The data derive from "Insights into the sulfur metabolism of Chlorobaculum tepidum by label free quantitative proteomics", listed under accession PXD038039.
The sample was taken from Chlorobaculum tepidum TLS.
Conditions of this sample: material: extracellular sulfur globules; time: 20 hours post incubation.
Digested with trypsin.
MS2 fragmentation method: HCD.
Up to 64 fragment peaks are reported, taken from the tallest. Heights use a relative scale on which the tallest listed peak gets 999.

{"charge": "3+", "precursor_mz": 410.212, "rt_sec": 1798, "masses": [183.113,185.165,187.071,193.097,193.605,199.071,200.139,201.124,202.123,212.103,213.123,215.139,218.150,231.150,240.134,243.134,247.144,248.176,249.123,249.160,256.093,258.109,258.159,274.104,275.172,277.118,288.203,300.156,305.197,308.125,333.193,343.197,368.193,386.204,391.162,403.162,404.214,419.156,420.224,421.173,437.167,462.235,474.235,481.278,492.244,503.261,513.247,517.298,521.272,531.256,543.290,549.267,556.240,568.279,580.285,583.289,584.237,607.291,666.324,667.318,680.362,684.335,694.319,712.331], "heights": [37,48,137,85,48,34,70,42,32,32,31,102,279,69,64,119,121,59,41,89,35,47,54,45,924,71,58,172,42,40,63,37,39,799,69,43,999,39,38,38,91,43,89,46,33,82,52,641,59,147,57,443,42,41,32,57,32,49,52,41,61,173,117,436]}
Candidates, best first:
* KFESGYIEGAK (99%)
Mods: none; Intensity explained: 79%; Cleavages seen: 6 of 10; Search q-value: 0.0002; Protein: Basic membrane protein A (bmpA, Q8KDL1); Residues the ladder does not order: K1-S4, A10-K11
Peak labels: 404.214: y(4), 275.172: y(3), 386.204: y(4)-H2O, 517.298: y(5), 549.267: b(5), 712.331: b(6), 218.150: y(2), 684.335: a(6), 300.156: internal IEG, 531.256: b(5)-H2O, 187.071: internal EG, 243.134: internal IE, 694.319: b(6)-H2O, 215.139: internal IE-CO, 437.167: internal ESGY, 474.235: b(4)-H2O, 277.118: internal FE, 200.139: y(2)-H2O, 680.362: y(6), 248.176: a(2), 521.272: a(5), 258.159: b(2)-H2O, 193.605: y(4)-H2O++, 258.109: internal EGA, 274.104: internal ESG, 201.124: y(2)-NH3, 249.123: internal FE-CO, 308.125: internal SGY, 421.173: internal FESG, 256.093: internal ESG-H2O, 492.244: b(4)